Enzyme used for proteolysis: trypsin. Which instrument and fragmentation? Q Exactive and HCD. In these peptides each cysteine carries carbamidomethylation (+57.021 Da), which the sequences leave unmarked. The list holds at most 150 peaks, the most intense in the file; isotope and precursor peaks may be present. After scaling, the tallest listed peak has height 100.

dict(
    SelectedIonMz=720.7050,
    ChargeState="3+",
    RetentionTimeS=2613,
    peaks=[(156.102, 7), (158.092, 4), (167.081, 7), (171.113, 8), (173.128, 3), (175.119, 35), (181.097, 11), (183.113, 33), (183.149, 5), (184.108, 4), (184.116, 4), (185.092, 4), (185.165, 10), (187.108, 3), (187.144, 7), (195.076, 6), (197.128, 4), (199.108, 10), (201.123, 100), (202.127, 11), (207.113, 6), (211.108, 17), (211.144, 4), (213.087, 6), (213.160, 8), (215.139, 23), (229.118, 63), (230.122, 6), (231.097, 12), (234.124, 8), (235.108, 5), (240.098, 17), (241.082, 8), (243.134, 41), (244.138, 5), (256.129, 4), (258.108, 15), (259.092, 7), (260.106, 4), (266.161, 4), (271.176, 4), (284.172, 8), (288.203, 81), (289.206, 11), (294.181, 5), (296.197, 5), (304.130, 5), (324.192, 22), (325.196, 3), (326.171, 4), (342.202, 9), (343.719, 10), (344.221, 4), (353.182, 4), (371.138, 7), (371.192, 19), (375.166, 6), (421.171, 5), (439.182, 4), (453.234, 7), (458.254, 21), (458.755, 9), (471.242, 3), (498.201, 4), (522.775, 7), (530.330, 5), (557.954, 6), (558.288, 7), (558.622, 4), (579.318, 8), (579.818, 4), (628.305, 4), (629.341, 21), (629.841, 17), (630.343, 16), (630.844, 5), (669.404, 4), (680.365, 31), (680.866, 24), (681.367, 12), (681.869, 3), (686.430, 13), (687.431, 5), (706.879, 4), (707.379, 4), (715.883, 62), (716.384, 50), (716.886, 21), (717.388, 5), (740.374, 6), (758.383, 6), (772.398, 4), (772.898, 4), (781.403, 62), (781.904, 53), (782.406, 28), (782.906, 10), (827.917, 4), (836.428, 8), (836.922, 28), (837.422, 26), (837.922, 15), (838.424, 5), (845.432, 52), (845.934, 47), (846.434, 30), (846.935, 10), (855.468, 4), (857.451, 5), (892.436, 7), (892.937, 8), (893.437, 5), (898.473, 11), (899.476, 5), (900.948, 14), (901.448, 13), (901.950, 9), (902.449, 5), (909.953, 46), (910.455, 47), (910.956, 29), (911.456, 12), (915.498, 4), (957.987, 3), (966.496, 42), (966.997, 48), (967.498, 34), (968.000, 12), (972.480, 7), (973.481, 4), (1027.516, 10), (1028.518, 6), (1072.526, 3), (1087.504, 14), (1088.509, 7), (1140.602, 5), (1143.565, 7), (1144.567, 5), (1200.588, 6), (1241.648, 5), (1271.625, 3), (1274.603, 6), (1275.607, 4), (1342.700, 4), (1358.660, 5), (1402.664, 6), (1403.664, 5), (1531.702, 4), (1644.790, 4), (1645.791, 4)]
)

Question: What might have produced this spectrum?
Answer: {"EVLEQMATTLEGGDRIEIR": "high"}

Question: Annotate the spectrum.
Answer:
158.092 → y1-NH3
175.119 → y1
185.165 → VL-CO internal
187.144 → TL-CO internal
197.128 → TL-H2O internal
201.123 → a2
202.127 → a2 isotope
211.108 → b2-H2O
213.160 → VL internal
215.139 → TL internal
229.118 → b2
230.122 → b2 isotope
240.098 → EQ-H2O internal
243.134 → LE internal
244.138 → LE internal isotope
258.108 → EQ internal
260.106 → QM internal
271.176 → y2-NH3
288.203 → y2
289.206 → y2 isotope
304.130 → MAT internal
324.192 → b3-H2O
325.196 → b3-H2O isotope
342.202 → b3
343.719 → y5²⁺
344.221 → y5²⁺ isotope
353.182 → LEQ-H2O internal
371.192 → LEQ internal
453.234 → b4-H2O
458.254 → y8²⁺
458.755 → y8²⁺ isotope
471.242 → b4
522.775 → y9²⁺
530.330 → y4
579.318 → y10²⁺
579.818 → y10²⁺ isotope
669.404 → y5-NH3
680.365 → y12²⁺
680.866 → y12²⁺ isotope
681.367 → y12²⁺ 2nd isotope
681.869 → y12²⁺ 3rd isotope
686.430 → y5
687.431 → y5 isotope
706.879 → y13-H2O²⁺
707.379 → y13-H2O²⁺ isotope
715.883 → y13²⁺
716.384 → y13²⁺ isotope
716.886 → y13²⁺ 2nd isotope
717.388 → y13²⁺ 3rd isotope
772.398 → y14-H2O²⁺
772.898 → y14-H2O²⁺ isotope
781.403 → y14²⁺
781.904 → y14²⁺ isotope
782.406 → y14²⁺ 2nd isotope
782.906 → y14²⁺ 3rd isotope
836.428 → y15-H2O²⁺
836.922 → y15-NH3²⁺
837.422 → y15-NH3²⁺ isotope
837.922 → y15-NH3²⁺ 2nd isotope
838.424 → y15-NH3²⁺ 3rd isotope
845.432 → y15²⁺
845.934 → y15²⁺ isotope
846.434 → y15²⁺ 2nd isotope
846.935 → y15²⁺ 3rd isotope
898.473 → y8-NH3
899.476 → y8-NH3 isotope
900.948 → y16-H2O²⁺
901.448 → y16-H2O²⁺ isotope
901.950 → y16-H2O²⁺ 2nd isotope
902.449 → y16-H2O²⁺ 3rd isotope
909.953 → y16²⁺
910.455 → y16²⁺ isotope
910.956 → y16²⁺ 2nd isotope
911.456 → y16²⁺ 3rd isotope
915.498 → y8
957.987 → y17-NH3²⁺
966.496 → y17²⁺
966.997 → y17²⁺ isotope
967.498 → y17²⁺ 2nd isotope
968.000 → y17²⁺ 3rd isotope
1027.516 → y9-NH3
1028.518 → y9-NH3 isotope
1140.602 → y10-NH3
1241.648 → y11-NH3
1342.700 → y12-NH3

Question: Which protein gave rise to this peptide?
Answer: Integration host factor subunit beta (ihfB, B6EIY1), residues 28 to 46.

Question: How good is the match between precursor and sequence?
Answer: Calculated m/z 720.7037 implies an error of +1.8 ppm.

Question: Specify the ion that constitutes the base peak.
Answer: Identity of m/z 201.123: a2 - the first 2 residues (EV), charge 1+, minus CO.

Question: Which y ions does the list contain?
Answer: y1, y2, y4, y5, y8, y9, y10, y12, y13, y14, y15, y16 and y17.